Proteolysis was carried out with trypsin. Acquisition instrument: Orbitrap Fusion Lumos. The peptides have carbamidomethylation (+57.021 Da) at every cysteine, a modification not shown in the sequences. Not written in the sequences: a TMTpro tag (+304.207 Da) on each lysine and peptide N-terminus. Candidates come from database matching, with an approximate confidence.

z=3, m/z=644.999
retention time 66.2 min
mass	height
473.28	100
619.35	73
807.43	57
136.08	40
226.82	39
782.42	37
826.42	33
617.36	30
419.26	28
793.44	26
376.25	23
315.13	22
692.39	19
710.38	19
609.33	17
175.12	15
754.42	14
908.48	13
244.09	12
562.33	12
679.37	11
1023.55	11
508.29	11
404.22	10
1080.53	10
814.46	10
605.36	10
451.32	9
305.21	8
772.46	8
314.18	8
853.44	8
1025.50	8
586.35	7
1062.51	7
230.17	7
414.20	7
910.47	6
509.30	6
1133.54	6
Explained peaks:
m/z 175.12: y1
m/z 508.29: y4
m/z 609.33: y5
m/z 710.38: y6
m/z 807.43: y7
m/z 404.22: y7(2+)
m/z 908.48: y8
m/z 1080.53: y10
m/z 376.25: b1
m/z 562.33: b2
m/z 619.35: b3
m/z 782.42: b4
m/z 853.44: b5
m/z 910.47: b6
m/z 1025.50: b7
m/z 1062.51: y10-H2O
m/z 754.42: a4
m/z 244.09: internal AGD
m/z 136.08: Y immonium
m/z 305.21: tag ion
What it could be:
1) AWGYAGDTPTTGIYR, probability 99%
PTMs: only the fixed ones; Chemical formula: C82[13C]7H130N20[15N]2O26; Calculated mass: 1931.9702 Da; Share of listed intensity explained: 50%; Backbone bonds with an ion: 12 of 14; Neutral mass: 1931.975 Da; Stretches of unproven order: G12-Y14